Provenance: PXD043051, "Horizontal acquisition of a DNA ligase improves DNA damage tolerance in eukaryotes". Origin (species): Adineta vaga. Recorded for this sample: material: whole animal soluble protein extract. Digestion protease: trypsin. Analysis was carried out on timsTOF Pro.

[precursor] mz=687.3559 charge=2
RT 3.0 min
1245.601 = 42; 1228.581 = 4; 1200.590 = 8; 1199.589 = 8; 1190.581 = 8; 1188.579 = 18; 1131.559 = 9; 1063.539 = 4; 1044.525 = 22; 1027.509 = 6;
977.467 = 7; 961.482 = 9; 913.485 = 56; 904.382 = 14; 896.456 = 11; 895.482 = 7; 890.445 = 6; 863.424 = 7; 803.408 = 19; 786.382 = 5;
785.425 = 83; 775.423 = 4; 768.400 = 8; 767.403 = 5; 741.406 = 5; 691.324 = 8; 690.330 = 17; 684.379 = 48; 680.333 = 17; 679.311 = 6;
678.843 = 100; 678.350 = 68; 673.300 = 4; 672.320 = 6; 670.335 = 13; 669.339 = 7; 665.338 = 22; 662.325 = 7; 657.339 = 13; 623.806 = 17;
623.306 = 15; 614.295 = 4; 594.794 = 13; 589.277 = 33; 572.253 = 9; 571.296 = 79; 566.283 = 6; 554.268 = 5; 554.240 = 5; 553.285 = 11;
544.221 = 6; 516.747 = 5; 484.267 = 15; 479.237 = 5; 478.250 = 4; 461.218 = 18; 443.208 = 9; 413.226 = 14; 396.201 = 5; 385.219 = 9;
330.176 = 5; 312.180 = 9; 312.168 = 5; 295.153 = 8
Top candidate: KGGSMQTISATHR
Confidence in the match: secure, 99%
PTMs: none
Monoisotopic mass: 1372.6881 Da
Precursor mass error: +6.6 ppm
Matched intensity: 83%
Bond coverage: 12 of 12
Precursor neutral mass: 1372.697 Da
Order not fixed by the main ion series: none
Labelled peaks: 295.15: y2-NH3; 312.17: b4-H2O; 312.18: y2; 330.18: b4; 396.20: y3-NH3; 413.23: y3; 443.21: b5-H2O; 461.22: b5; 484.27: y4; 553.29: y5-H2O; 554.27: y5-NH3; 566.28: y10 2+; 571.30: y5; 572.25: b6-NH3; 589.28: b6; 594.79: y11 2+; 614.30: y12-H2O 2+; 623.31: y12 2+; 623.81: y12 2+ isotope; 662.33: a7; 672.32: b7-H2O; 673.30: b7-NH3; 678.35: precursor-H2O 2+; 678.84: precursor-NH3 2+; 684.38: y6; 690.33: b7; 768.40: y7-NH3; 785.43: y7; 786.38: b8-NH3; 803.41: b8; 890.45: b9; 895.48: y8-H2O; 896.46: y8-NH3; 913.49: y8; 961.48: b10; 1027.51: y9-NH3; 1044.53: y9; 1131.56: y10; 1188.58: y11; 1199.59: b12; 1200.59: b12 isotope; 1228.58: y12-NH3; 1245.60: y12